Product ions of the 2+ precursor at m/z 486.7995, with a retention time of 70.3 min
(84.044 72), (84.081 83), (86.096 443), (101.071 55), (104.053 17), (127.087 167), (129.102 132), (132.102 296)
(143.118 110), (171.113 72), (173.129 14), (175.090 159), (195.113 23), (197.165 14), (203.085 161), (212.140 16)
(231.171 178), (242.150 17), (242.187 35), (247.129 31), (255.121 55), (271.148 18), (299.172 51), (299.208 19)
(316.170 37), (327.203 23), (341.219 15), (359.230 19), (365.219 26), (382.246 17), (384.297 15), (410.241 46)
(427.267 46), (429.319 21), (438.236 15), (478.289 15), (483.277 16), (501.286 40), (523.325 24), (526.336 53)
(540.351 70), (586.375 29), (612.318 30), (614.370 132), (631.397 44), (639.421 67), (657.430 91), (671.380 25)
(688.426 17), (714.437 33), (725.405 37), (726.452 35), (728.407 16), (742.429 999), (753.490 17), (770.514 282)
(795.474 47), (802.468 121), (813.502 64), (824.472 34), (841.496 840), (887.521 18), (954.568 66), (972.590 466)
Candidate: AMIKGLQVL (prob. 0.99)
Modifications: none; Molecular formula: C44H81N11O11S; Theoretical neutral mass: 971.5838 Da; Precursor error: +0.7 ppm; Explained intensity: 80%; Cleavages seen: 6 of 8; Observed mass: 971.584 Da; Stretches of unproven order: A1-M2, K4-G5
Peak annotations: [(132.102, "y1"), (231.171, "y2"), (359.230, "y3"), (657.430, "y6"), (770.514, "y7"), (203.085, "b2"), (316.170, "b3"), (501.286, "b5"), (614.370, "b6"), (742.429, "b7"), (841.496, "b8"), (341.219, "y3-H2O"), (753.490, "y7-NH3"), (483.277, "b5-H2O"), (299.172, "b6-NH3++"), (725.405, "b7-NH3"), (824.472, "b8-NH3"), (175.090, "a2"), (586.375, "a6"), (714.437, "a7"), (813.502, "a8"), (478.289, "prec-NH3++"), (972.590, "prec"), (143.118, "internal-GL-CO"), (171.113, "internal-GL"), (242.150, "internal-LQ"), (242.187, "internal-IK"), (299.208, "internal-IKG"), (427.267, "internal-KGLQ"), (84.044, "immonium Q-NH3"), (84.081, "immonium K-NH3"), (86.096, "immonium L/I"), (101.071, "immonium Q"), (104.053, "immonium M")]

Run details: The sample was taken from Homo sapiens. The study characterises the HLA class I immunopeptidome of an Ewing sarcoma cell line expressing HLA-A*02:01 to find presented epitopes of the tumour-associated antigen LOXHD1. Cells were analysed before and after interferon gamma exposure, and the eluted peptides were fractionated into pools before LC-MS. Sample details: run type: fraction series; strain: SK-N-MC expressing HLA-A*02:01; material: cells; health: Ewing sarcoma; treatment: untreated; extract: HLA class I peptides (bb7.2 immunoprecipitation); fraction: 6. Peptides analyzed as is, no protease digest. Spectrometer: Orbitrap Fusion.